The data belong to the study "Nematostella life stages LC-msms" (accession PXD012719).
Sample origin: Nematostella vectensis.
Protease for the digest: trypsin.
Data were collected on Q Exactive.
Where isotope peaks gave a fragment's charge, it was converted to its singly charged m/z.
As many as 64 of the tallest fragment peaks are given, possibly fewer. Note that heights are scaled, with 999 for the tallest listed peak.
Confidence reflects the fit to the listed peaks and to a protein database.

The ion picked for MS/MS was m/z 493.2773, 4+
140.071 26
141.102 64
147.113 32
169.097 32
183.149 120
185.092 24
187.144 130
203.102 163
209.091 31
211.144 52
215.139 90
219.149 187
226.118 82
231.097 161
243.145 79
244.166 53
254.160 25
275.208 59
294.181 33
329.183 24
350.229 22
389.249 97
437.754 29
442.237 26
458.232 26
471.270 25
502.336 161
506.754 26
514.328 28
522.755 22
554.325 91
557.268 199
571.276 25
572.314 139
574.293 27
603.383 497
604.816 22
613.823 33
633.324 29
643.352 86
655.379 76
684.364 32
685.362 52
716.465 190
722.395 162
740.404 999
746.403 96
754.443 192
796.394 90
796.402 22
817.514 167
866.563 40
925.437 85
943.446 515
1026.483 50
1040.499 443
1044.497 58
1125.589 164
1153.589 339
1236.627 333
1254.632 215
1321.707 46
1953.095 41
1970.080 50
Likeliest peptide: RPTSDKEEPLTLTLNKK
Conf.: 99%
Lower-ranked matches: nothing close
Molecular formula: C85H148N24O29
Cleavages seen: 13 of 16
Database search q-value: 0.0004
Species: Nematostella vectensis
Observed mass: 1969.080 Da
Stretches of unproven order: R1-P2, T3-S4
Peaks accounted for:
147.11  y1+
183.15  int(PL-CO)
187.14  int(LT-CO)
211.14  int(PL)
215.14  int(LT)
243.15  int(NK)
254.16  b2+
275.21  y2+
329.18  int(TLN)
389.25  y3+
442.24  b4+
502.34  y4+
514.33  y9++
557.27  b5+
603.38  y5+
684.36  b12++
685.36  b6+
716.47  y6+
796.39  b7-H2O+
817.51  y7+
925.44  b8-H2O+
943.45  b8+
1040.50  b9+
1125.59  a10+
1153.59  b10+
1236.63  b11-H2O+
1254.63  b11+
1970.08  prec+